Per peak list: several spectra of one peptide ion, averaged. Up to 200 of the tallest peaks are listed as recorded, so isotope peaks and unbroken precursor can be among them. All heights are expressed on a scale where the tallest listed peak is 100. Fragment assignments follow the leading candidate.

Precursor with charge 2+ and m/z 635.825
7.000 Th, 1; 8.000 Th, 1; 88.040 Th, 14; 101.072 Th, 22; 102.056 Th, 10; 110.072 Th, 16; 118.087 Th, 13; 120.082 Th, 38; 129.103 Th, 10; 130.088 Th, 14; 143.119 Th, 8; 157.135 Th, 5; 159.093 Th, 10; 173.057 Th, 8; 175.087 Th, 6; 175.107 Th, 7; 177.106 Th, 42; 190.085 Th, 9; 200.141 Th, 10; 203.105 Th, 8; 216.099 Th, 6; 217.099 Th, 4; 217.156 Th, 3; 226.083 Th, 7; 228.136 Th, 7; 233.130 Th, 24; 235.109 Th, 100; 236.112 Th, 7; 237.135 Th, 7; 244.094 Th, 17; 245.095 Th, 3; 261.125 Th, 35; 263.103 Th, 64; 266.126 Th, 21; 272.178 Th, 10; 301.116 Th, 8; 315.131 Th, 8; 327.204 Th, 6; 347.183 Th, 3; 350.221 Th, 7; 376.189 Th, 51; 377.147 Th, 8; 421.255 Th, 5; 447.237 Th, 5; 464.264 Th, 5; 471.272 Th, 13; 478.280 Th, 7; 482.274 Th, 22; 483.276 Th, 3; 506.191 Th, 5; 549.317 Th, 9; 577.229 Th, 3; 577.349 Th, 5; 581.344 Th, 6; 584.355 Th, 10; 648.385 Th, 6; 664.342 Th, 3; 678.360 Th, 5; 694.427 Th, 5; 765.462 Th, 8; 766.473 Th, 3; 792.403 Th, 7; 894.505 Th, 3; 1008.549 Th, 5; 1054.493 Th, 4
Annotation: y1 = 118.087, y2 = 217.156, y4 = 482.274, y5 = 581.344, y6 = 694.427, y7 = 765.462, y8 = 894.505, y9 = 1008.549, b2 = 263.103, b3 = 377.147, b4 = 506.191, b5 = 577.229, b9 = 1054.493, y3-H2O = 327.204, y4-H2O = 464.264, a1 = 88.040, a2 = 235.109, internal-QV-CO = 200.141, internal-NE-CO = 216.099, internal-NE-H2O = 226.083, internal-QV = 228.136, internal-VH = 237.135, internal-NE = 244.094, internal-HQ = 266.126, internal-NEA = 315.131, internal-LVH = 350.221, internal-ALVH = 421.255, internal-LVHQ = 478.280, imm Q = 101.072, imm E = 102.056, imm H = 110.072, imm F = 120.082, a2 iso1 = 236.112, internal-NE iso1 = 245.095, y4 iso1 = 483.276, y7 iso1 = 766.473
Peptide matches:
1) DFNEALVHQVV, probability 99%
Modified residues: none
Molecular formula: C57H87N15O18
Explained intensity: 60%
From protein: Large ribosomal subunit protein uL4 (rplD, P60723)
Protein positions: 22-32
Protein's organism: Escherichia coli

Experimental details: Species sampled: Escherichia coli. Fragmentation was carried out by HCD.